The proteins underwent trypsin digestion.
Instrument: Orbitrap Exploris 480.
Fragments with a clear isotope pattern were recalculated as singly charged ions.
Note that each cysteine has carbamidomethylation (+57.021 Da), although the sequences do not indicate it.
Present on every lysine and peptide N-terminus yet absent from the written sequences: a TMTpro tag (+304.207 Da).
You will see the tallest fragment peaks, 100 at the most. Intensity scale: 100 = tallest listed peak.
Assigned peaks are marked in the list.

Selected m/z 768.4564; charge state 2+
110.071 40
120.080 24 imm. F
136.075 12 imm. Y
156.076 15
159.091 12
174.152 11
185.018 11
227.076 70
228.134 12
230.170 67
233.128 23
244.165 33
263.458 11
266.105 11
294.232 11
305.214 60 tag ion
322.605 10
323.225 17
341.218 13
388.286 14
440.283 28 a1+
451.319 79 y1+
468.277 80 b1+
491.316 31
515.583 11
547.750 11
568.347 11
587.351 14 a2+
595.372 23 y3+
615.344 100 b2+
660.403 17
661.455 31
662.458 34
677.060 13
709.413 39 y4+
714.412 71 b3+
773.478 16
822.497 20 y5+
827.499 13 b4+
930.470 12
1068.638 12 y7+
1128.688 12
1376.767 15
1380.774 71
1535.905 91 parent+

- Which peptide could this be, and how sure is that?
  YFVLNGSK (almost certain)

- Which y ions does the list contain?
  y1, y3, y4, y5 and y7.

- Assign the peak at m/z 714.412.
  The annotation at m/z 714.412 is b3+, which stands for the first 3 residues (YFV), charge 1+.